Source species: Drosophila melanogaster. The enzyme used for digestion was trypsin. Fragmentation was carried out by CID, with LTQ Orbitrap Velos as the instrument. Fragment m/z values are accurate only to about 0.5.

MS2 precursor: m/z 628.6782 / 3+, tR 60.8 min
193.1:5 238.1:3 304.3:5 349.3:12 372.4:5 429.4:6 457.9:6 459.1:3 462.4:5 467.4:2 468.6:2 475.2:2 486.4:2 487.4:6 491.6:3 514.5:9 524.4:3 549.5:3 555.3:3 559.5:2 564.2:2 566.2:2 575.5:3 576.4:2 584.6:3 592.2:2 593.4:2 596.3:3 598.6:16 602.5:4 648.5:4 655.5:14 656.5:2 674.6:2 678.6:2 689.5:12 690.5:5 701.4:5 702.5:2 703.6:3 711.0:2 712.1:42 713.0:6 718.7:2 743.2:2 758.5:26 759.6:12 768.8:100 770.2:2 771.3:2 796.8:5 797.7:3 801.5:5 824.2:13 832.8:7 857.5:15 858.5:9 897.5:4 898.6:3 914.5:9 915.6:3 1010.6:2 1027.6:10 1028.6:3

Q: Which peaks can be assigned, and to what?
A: 372.4 is y3 +PKK | 487.4 is y4 +D | 602.5 is y5 +D | 701.4 is y6 +V | 758.5 is y7 +G | 598.6 is y12²⁺ | 655.5 is y13²⁺ +N | 712.1 is y14²⁺ +L | 768.8 is y15²⁺ +I | 349.3 is b2 +[Carbamidomethyl]-YQ | 462.4 is b3 +I | 575.5 is b4 +L | 689.5 is b5 +N | 914.5 is b8 +PAG | 457.9 is b8²⁺ | 193.1 is a1 | 514.5 is y10²⁺ or b9²⁺ | 857.5 is b7 or y8 | 1027.6 is y10 or b9 | 702.5 is y6 iso1 | 759.6 is y7 iso1 | 915.6 is b8 iso1

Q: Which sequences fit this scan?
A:
1. [Carbamidomethyl]-YQILNPAGIVGVDDPKK (confidence 0.85)

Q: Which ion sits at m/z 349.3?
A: m/z: 349.3 | Ion: b2 | Description: the first 2 residues (YQ), charge 1+

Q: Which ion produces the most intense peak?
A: You are looking at y15²⁺ at m/z 768.8, which corresponds to the last 15 residues (ILNPAGIVGVDDPKK), charge 2+.